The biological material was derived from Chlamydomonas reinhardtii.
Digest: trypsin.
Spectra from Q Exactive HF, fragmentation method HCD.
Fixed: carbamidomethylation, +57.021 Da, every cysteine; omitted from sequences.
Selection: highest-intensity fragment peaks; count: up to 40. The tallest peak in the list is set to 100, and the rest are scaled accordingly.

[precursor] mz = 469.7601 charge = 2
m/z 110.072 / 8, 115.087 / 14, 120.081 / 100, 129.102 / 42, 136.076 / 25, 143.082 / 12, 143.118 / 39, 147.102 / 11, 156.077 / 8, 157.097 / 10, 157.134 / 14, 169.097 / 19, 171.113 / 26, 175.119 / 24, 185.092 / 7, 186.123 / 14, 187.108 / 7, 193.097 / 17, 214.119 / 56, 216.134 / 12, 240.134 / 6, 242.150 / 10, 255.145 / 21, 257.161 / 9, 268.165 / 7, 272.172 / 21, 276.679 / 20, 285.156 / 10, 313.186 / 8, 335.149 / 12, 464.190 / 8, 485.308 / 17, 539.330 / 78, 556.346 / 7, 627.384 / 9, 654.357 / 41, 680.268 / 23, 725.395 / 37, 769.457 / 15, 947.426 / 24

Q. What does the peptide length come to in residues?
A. Length: 10 residues.

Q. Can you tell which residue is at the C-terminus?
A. Arginine, R.

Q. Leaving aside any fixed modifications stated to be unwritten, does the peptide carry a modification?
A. Modifications to report: none.

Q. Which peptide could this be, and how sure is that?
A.
1. GGVADAPVPR [0.90]

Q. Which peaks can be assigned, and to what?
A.
175.119: y1+
186.123: a3+
214.119: b3+
255.145: y2-NH3+
257.161: a4+
268.165: internal APV
272.172: y2+
285.156: b4+
539.330: y5+
654.357: y6+
725.395: y7+

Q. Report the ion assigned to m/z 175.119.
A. Identity of m/z 175.119: y1+ - the last residue (R), charge 1+.

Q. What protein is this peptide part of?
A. EF-hand domain-containing protein (CHLRE_05g242200v5, A0A2K3DSF6), residues 1005 to 1014.